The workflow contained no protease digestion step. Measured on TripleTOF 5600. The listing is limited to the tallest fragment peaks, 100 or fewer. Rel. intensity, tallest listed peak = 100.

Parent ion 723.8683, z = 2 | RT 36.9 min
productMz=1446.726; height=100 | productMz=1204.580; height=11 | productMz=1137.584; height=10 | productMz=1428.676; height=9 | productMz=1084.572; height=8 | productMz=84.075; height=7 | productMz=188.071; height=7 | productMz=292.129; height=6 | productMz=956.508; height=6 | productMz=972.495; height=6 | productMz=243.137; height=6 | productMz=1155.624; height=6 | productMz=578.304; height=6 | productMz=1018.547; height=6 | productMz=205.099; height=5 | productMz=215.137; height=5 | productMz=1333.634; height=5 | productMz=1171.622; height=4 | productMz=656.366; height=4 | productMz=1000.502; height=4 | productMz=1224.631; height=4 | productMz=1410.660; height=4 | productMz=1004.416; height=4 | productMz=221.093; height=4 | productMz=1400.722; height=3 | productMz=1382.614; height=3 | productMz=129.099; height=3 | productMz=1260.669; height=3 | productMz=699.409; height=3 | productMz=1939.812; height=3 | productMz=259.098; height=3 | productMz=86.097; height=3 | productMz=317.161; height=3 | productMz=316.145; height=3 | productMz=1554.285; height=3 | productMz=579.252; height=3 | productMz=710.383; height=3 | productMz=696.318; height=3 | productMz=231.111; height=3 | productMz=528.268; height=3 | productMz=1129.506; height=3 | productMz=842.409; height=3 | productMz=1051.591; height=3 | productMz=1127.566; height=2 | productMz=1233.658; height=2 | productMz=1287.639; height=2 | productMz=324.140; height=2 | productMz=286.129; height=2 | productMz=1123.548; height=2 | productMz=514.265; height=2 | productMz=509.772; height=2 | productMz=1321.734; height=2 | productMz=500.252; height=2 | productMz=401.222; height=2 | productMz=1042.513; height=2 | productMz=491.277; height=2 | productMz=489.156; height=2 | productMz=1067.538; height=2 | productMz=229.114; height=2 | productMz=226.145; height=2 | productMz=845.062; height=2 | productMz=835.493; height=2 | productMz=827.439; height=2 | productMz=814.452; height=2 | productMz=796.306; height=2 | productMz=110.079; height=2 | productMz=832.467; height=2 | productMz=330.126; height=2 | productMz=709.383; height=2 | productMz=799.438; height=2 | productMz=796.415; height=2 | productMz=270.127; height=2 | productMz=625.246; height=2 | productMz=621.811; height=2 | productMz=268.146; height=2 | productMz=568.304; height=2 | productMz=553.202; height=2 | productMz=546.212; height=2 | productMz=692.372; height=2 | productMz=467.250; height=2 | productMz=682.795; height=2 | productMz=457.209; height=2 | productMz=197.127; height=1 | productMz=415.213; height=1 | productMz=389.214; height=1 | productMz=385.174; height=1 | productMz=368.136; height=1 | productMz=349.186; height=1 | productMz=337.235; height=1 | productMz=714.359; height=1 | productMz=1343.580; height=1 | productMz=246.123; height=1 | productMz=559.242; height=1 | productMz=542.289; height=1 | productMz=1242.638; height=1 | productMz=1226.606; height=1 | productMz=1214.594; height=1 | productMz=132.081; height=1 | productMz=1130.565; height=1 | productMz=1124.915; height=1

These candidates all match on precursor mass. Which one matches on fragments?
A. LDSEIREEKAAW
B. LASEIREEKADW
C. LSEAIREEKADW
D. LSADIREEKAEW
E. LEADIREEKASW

E (LEADIREEKASW). Matching the b and y ions to the spectrum gives 6 for A, 5 for B, 5 for C, 5 for D and 13 for E.

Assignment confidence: firm, 99%
Peaks accounted for:
parent: 1446.726
y10: 1204.580
b10-H2O: 1137.584
b9: 1084.572
y2: 292.129
b2: 243.137
b10: 1155.624
b10 2+: 578.304
y8: 1018.547
y1: 205.099
a2: 215.137
y11: 1333.634
y8-H2O: 1000.502
b11-H2O: 1224.631
L/I immonium: 86.097
internal DIRE: 514.265
y8 2+: 509.772
b9-NH3: 1067.538
b7: 827.439
a7: 799.438
b11 2+: 621.811
b5: 542.289
b11: 1242.638